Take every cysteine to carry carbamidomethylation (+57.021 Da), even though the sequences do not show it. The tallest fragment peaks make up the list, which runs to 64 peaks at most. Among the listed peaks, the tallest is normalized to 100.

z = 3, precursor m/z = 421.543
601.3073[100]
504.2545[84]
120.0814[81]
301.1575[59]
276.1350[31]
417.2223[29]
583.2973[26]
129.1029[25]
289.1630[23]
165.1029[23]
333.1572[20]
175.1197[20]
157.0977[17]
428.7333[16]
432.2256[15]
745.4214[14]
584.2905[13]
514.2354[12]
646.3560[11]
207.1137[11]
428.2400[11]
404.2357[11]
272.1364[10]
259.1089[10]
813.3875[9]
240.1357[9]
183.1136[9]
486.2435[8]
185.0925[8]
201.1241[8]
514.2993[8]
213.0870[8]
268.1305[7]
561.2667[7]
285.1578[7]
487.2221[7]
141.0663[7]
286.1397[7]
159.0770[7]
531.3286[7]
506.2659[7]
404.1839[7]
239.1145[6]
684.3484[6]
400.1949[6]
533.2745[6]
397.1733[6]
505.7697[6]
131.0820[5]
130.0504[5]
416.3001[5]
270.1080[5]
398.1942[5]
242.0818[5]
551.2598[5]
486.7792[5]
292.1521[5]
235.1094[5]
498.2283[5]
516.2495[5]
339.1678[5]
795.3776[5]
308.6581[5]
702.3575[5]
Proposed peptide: FQGVETPSQNR
Confidence in the match: near certain, 99%
Molecular formula: C53H83N17O19
Calculated mass: 1261.6051 Da
Matched intensity: 68%
Taxon: Homo sapiens
Observed mass: 1261.607 Da
Order taken from the database: F1-Q2
Peak labels: 601.31 y5+, 504.25 y4+, 120.08 immonium F, 301.16 y5++, 276.14 b2+, 417.22 y3+, 583.30 y5-H2O+, 129.10 internal-GV-CO, 289.16 y2+, 333.16 b3+, 175.12 y1+, 157.10 internal-GV, 432.23 b4+, 272.14 y2-NH3+, 259.11 b2-NH3+, 813.39 y7-H2O+, 486.24 y4-H2O+, 185.09 internal-PS, 268.13 internal-GVE-H2O, 561.27 b5+, 285.16 internal-QGV, 286.14 internal-GVE, 684.35 y6-H2O+, 400.19 y3-NH3+, 533.27 a5+, 292.15 y5-H2O++, 702.36 y6+

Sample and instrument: This one is from Homo sapiens. Proteins were digested with trypsin. Fragmentation technique: HCD.